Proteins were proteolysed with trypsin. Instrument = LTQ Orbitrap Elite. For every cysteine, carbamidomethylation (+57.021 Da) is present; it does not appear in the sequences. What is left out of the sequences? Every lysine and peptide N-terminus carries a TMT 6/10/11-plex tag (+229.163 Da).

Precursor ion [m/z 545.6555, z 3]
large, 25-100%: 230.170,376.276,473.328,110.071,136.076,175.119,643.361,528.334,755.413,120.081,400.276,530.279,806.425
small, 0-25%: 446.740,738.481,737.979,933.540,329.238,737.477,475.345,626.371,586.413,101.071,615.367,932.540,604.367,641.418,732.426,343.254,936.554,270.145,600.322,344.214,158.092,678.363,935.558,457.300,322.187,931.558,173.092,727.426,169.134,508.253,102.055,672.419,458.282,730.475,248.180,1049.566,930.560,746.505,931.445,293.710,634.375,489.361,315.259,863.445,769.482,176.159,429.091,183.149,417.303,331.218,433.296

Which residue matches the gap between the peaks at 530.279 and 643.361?
Here the gap is 113.082, a match for leucine or isoleucine (L/I) with its residue mass of 113.084.

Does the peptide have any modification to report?
No, nothing to report.

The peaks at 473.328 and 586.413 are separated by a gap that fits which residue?
A difference of 113.085 is observed; it matches leucine or isoleucine (L/I), residue mass 113.084.

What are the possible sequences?
DANLYVSGLPK
Probability correct: 99%

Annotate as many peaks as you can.
imm(Y) (136.076) | cleaved tag (230.170) | y3^2 (293.710) | y1 (376.276) | y2 (473.328) | b3 (530.279) | y3 (586.413) | a4 (615.367) | b4 (643.361) | b5 (806.425)